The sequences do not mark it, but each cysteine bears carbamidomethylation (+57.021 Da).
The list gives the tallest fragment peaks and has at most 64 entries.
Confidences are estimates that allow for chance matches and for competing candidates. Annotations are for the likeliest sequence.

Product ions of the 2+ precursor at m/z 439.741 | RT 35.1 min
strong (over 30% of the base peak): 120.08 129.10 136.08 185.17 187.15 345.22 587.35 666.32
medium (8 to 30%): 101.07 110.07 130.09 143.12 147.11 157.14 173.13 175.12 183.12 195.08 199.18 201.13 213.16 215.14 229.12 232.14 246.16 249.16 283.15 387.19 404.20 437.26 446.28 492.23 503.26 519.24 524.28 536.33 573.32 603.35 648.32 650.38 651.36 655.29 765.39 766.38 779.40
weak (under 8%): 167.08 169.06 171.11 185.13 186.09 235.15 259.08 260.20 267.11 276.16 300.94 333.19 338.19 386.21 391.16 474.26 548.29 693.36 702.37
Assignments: 101.07: Imm-Q; 120.08: Imm-F; 129.10: y1-H2O+; 130.09: y1-NH3+; 147.11: y1+; 185.17: a2+; 213.16: b2+; 276.16: y2+; 386.21: y3-H2O+; 387.19: y3-NH3+; 391.16: internal FDQ; 519.24: y4+; 648.32: y5-H2O+; 666.32: y5+; 779.40: y6+
Candidate peptides:
#1 VIFDQEK (95%)
Modified residues: none
Calculated monoisotopic mass: 877.4545 Da
Cleavages seen: 5 of 6
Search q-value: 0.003
Protein match: LTA synthase family protein (RAK27_07395, A0AAW9K457)
Taxon: Carnobacterium maltaromaticum
Neutral mass: 877.467 Da

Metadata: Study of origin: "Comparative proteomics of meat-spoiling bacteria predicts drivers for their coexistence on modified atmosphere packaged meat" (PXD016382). Sample details: material: bacterial cells; medium: meat simulation medium; time: exponential growth phase. The digestion used trypsin. Mass spectrometer Q Exactive HF-X, fragmentation HCD.